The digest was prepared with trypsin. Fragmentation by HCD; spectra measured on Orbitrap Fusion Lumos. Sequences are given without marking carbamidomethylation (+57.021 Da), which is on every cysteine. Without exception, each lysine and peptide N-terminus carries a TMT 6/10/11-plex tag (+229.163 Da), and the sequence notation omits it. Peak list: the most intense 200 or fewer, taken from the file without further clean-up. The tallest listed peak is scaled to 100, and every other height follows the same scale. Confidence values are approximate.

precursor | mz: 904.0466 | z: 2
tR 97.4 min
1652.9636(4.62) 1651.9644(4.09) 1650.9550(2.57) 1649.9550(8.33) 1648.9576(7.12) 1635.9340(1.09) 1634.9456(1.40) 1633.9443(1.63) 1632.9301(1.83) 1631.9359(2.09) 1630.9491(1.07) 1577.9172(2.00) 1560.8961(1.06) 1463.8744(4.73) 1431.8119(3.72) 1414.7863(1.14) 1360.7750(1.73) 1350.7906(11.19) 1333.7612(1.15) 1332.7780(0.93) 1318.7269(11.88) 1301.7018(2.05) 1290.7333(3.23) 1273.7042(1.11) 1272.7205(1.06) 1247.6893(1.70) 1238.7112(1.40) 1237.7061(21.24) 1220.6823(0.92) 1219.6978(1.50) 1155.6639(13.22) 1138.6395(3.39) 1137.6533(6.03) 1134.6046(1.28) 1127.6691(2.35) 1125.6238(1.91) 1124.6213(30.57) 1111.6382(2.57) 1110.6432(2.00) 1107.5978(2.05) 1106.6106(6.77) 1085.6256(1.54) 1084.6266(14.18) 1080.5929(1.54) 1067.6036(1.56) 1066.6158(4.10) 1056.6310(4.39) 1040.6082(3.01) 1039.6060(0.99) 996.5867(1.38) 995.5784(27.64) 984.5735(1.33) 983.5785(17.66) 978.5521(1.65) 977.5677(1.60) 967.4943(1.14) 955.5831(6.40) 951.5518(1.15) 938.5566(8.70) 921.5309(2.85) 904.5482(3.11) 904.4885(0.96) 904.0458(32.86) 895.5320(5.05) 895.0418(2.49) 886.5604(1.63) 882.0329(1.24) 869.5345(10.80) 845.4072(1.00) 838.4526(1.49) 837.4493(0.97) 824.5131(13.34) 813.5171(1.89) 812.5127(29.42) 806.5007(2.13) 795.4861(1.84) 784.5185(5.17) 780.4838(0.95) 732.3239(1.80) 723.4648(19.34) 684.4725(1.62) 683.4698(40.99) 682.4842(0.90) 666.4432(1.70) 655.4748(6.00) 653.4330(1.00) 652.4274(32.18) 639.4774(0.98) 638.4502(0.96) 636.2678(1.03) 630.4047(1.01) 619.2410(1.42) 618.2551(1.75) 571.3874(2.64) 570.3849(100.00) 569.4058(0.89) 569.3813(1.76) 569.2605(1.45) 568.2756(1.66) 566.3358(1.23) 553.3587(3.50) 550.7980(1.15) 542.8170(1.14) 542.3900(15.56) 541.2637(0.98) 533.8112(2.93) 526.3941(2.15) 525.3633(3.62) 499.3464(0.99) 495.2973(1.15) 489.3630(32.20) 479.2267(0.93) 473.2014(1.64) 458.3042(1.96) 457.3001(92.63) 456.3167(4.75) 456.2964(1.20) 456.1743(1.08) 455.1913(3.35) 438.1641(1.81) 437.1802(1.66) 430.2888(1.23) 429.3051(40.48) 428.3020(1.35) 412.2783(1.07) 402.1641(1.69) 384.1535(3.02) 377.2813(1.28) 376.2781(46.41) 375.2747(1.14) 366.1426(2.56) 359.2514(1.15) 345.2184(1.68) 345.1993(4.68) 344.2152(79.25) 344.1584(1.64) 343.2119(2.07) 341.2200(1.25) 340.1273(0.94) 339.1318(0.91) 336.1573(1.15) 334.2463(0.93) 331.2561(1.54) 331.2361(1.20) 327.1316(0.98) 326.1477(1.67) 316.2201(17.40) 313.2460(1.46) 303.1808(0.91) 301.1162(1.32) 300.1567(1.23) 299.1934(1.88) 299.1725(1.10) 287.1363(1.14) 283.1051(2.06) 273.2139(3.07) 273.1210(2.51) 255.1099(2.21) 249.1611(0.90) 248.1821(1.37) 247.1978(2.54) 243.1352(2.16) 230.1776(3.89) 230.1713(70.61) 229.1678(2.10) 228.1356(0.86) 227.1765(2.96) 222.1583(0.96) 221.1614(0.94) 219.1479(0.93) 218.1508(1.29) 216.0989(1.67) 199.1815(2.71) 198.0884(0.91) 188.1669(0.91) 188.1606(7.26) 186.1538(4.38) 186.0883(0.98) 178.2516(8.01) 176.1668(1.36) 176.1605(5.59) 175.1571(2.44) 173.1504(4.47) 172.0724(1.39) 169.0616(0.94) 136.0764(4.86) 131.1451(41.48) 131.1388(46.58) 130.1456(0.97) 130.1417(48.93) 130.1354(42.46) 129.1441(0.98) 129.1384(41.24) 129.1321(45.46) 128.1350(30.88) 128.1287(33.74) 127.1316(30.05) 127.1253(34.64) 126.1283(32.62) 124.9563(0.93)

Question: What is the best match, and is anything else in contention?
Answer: NLLIEGNTAYLK [99%]

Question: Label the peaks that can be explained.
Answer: tag reporter (126.13); tag reporter (127.13); tag reporter (127.13); tag reporter (128.13); tag reporter (128.14); tag reporter (129.13); tag reporter (129.14); tag reporter (129.14); tag reporter (130.14); tag reporter (130.14); tag reporter (130.15); tag reporter (131.14); tag reporter (131.15); Imm-Y (136.08); internal-GN (172.07); internal-NT-H2O (198.09); internal-LL-CO (199.18); internal-NT (216.10); internal-LL (227.18); intact tag (230.17); internal-IE (243.14); internal-GNT-H2O (255.11); internal-GNT (273.12); internal-EGN-H2O (283.11); internal-NTA (287.14); internal-IEG (300.16); internal-EGN (301.12); a_1+ (316.22); internal-TAY (336.16); internal-GNTA (344.16); b_1+ (344.22); b_1+ isotope (345.22); y_1-NH3+ (359.25); y_1+ (376.28); y_1+ isotope (377.28); internal-EGNT (402.16); a_2+ (429.31); b_2+ (457.30); b_2+ isotope (458.30); y_2+ (489.36); a_3+ (542.39); b_3-NH3+ (553.36); b_3+ (570.38); b_3+ isotope (571.39); y_3+ (652.43); y_3+ isotope (653.43); a_4+ (655.47); b_4-NH3+ (666.44); b_4+ (683.47); b_4+ isotope (684.47); y_4+ (723.46); a_5+ (784.52); b_5-NH3+ (795.49); y_5-H2O+ (806.50); b_5+ (812.51); b_5+ isotope (813.52); y_5+ (824.51); b_6+ (869.53); p-H2O++ (895.04); p-NH3++ (895.53); p++ (904.05); p++ isotope (904.55); y_6-NH3+ (921.53); y_6+ (938.56); a_7+ (955.58); y_7-H2O+ (977.57); y_7-NH3+ (978.55); b_7+ (983.58); b_7+ isotope (984.57); y_7+ (995.58); y_7+ isotope (996.59); a_8+ (1056.63); b_8-H2O+ (1066.62); b_8-NH3+ (1067.60); b_8+ (1084.63); b_8+ isotope (1085.63); y_8-H2O+ (1106.61); y_8-NH3+ (1107.60); y_8+ (1124.62); y_8+ isotope (1125.62); a_9+ (1127.67); b_9-H2O+ (1137.65); b_9-NH3+ (1138.64); b_9+ (1155.66); y_9-H2O+ (1219.70); y_9-NH3+ (1220.68); y_9+ (1237.71); y_9+ isotope (1238.71); a_10+ (1290.73); b_10-NH3+ (1301.70); b_10+ (1318.73); y_10-H2O+ (1332.78); y_10-NH3+ (1333.76); y_10+ (1350.79); b_11-NH3+ (1414.79); b_11+ (1431.81); y_11+ (1463.87)

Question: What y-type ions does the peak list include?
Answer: y1, y2, y3, y4, y5, y6, y7, y8, y9, y10 and y11.

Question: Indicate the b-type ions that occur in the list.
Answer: b1, b2, b3, b4, b5, b6, b7, b8, b9, b10 and b11.

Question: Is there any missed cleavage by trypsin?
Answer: There are none.

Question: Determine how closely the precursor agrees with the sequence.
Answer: Expected m/z 904.0401; deviation +7.2 ppm.